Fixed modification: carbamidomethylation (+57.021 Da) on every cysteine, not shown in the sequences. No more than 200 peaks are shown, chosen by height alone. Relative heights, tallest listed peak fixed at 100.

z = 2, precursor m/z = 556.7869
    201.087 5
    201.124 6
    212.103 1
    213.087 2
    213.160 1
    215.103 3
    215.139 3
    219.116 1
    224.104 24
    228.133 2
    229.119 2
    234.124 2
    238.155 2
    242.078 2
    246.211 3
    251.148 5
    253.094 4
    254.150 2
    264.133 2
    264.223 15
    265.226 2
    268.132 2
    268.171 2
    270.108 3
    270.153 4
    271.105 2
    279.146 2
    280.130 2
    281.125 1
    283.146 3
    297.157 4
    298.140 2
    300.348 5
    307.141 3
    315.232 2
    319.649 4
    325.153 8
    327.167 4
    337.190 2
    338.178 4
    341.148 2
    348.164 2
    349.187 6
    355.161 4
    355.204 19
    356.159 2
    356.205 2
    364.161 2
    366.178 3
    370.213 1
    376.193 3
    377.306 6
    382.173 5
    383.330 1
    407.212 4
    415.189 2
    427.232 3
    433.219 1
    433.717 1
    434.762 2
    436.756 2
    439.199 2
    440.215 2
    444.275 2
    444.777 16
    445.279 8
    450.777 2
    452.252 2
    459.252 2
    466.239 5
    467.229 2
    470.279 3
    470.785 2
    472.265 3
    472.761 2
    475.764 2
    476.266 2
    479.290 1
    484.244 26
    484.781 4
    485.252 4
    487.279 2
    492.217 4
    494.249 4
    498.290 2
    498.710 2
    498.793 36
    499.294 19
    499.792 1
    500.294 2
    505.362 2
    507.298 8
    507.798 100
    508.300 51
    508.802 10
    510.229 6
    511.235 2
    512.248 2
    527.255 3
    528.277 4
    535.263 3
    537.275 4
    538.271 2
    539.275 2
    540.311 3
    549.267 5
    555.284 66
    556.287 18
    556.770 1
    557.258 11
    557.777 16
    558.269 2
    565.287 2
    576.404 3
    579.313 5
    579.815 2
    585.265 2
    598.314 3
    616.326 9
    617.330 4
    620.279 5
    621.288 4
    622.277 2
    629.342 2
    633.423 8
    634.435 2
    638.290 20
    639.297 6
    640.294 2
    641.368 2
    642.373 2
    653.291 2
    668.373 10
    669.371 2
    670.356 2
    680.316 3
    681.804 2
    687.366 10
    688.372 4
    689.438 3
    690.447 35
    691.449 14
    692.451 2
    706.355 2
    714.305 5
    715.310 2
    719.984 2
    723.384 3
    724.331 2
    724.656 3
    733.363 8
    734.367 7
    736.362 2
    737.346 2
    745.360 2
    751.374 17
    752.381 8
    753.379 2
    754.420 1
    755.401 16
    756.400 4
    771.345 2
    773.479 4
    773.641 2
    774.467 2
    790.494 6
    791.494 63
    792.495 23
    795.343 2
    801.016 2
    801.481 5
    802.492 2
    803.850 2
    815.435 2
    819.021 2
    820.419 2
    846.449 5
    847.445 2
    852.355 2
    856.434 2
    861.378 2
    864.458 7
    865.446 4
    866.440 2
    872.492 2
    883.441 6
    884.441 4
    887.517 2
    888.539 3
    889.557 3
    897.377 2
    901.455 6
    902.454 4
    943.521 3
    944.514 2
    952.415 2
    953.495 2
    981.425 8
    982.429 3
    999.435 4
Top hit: GS[+79.9663]PTGGAQLLK[+4.0251]
Estimated confidence: very high
Close rivals: -
PTMs: phosphorylation on S2 and a SILAC label on K11 | Monoisotopic mass: 1111.5576 Da | Error: +1.4 ppm | Explained intensity: 42% | Bond coverage: 9 of 10 | Taxon: Homo sapiens | Neutral mass: 1111.559 Da
Ion assignments:
m/z 224.10: b3-H3PO4
m/z 246.21: y2-H2O
m/z 264.22: y2
m/z 265.23: y2+i
m/z 325.15: b4-H3PO4
m/z 377.31: y3
m/z 382.17: b5-H3PO4
m/z 439.20: b6-H3PO4
m/z 444.78: y9²⁺
m/z 445.28: y9²⁺+i
m/z 479.29: y10-H3PO4²⁺
m/z 505.36: y4
m/z 507.80: parent-H3PO4²⁺
m/z 508.30: parent-H3PO4²⁺+i
m/z 508.80: parent-H3PO4²⁺+2i
m/z 510.23: b7-H3PO4
m/z 511.24: b7-H3PO4+i
m/z 512.25: int. PTGGAQ
m/z 528.28: y10²⁺
m/z 576.40: y5
m/z 633.42: y6
m/z 638.29: b8-H3PO4
m/z 639.30: b8-H3PO4+i
m/z 640.29: b8-H3PO4+2i
m/z 690.45: y7
m/z 691.45: y7+i
m/z 692.45: y7+2i
m/z 751.37: b9-H3PO4
m/z 752.38: b9-H3PO4+i
m/z 753.38: b9-H3PO4+2i
m/z 773.48: y8-H2O
m/z 774.47: y8-NH3
m/z 791.49: y8
m/z 792.50: y8+i
m/z 864.46: b10-H3PO4
m/z 888.54: y9

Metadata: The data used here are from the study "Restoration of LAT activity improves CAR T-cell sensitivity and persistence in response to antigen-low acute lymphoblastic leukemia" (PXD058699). Sample from Homo sapiens. Sample details: strain: Jurkat (CD22BBz CAR clone) co-incubated with NALM6; material: cells; time: 15 min co-incubation; extract: phosphopeptides (TiO2 and Fe-NTA enrichment); fraction: high pH fraction 6. Proteins were subjected to digestion with trypsin. Spectra were recorded on Q Exactive HF-X using HCD fragmentation.